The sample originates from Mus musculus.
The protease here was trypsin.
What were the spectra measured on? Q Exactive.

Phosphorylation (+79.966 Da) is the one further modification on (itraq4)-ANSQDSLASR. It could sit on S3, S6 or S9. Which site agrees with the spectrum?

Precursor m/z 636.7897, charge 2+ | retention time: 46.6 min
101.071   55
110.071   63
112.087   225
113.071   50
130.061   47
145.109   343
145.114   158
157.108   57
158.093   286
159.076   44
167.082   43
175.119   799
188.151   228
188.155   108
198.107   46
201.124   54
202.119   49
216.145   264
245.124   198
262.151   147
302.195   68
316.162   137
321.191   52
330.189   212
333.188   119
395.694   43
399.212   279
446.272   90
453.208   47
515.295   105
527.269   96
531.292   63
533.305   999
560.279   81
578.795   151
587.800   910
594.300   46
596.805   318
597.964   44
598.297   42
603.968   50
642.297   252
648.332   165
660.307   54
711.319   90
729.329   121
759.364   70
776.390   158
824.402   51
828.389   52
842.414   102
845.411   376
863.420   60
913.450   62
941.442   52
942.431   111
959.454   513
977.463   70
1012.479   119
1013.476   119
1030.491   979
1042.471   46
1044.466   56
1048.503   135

There is a fit between y5 at 533.305, y6 at 648.332 and y7 at 776.390 and S3, and none between y5 at 533.305, y6 at 648.332 and y7 at 776.390 and S6. For y5 at 533.305, y6 at 648.332 and y7 at 776.390, S3 gives a match and placement on S9 gives none. site: S3 | peptide: (itraq4)-ANS(ph)QDSLASR.

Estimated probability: 99%
Labelled peaks: 175.12 y1; 262.15 y2; 333.19 y3; 446.27 y4; 533.31 y5; 648.33 y6; 776.39 y7; 216.15 b1; 330.19 b2; 157.11 y1-H2O; 158.09 y1-NH3; 245.12 y2-NH3; 316.16 y3-NH3; 515.30 y5-H2O; 759.36 y7-NH3; 845.41 y8-H3PO4; 959.45 y9-H3PO4; 399.21 b3-H3PO4; 527.27 b4-H3PO4; 642.30 b5-H3PO4; 729.33 b6-H3PO4; 842.41 b7-H3PO4; 913.45 b8-H3PO4; 188.15 a1; 302.20 a2; 587.80 p-H3PO4++; 159.08 internal AS; 201.12 internal SL; 101.07 Imm-Q; 112.09 Imm-R-NH3; 145.11 intact tag